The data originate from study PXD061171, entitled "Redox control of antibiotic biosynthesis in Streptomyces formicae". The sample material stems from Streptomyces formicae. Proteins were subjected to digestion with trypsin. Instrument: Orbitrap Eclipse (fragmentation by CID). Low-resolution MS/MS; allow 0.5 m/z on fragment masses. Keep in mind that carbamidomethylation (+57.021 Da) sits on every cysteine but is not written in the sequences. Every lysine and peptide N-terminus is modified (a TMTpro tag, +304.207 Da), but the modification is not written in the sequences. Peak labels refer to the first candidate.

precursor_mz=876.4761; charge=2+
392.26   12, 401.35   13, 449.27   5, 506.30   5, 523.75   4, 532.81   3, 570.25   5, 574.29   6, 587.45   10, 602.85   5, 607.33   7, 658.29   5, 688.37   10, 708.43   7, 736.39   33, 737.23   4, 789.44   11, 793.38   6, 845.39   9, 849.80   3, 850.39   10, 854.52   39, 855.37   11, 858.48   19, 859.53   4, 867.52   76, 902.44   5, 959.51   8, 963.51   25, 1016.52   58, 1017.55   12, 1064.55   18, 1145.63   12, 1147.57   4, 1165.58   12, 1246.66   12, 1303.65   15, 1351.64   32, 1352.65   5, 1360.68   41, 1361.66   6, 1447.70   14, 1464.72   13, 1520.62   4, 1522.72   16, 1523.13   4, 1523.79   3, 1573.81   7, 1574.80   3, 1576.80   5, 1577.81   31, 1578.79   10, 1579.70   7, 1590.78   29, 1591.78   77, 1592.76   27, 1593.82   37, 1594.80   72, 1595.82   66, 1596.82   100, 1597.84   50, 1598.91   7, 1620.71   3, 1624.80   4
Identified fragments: 392.26 -> b1, 401.35 -> y3, 449.27 -> b2, 506.30 -> b3, 570.25 -> y5-NH3, 587.45 -> y5, 607.33 -> b4, 688.37 -> y6, 708.43 -> a5, 736.39 -> b5, 737.23 -> b5 iso1, 789.44 -> y7, 793.38 -> b6, 850.39 -> b7, 867.52 -> precursor-H2O^2, 902.44 -> y8, 959.51 -> y9, 963.51 -> b8, 1016.52 -> y10, 1017.55 -> y10 iso1, 1064.55 -> b9, 1145.63 -> y11, 1147.57 -> b10-H2O, 1165.58 -> b10, 1246.66 -> y12, 1303.65 -> y13, 1351.64 -> b12, 1352.65 -> b12 iso1, 1360.68 -> y14, 1361.66 -> y14 iso1, 1447.70 -> b13-NH3, 1464.72 -> b13, 1577.81 -> b14, 1578.79 -> b14 iso1
Top candidate: SGGTEGGLTTGELLR (confident)
PTMs: only the fixed ones | Monoisotopic mass: 1750.9386 Da | Share of listed intensity explained: 46% | Backbone bonds with an ion: 13 of 14 | Order not shown by the fragments: G11-E12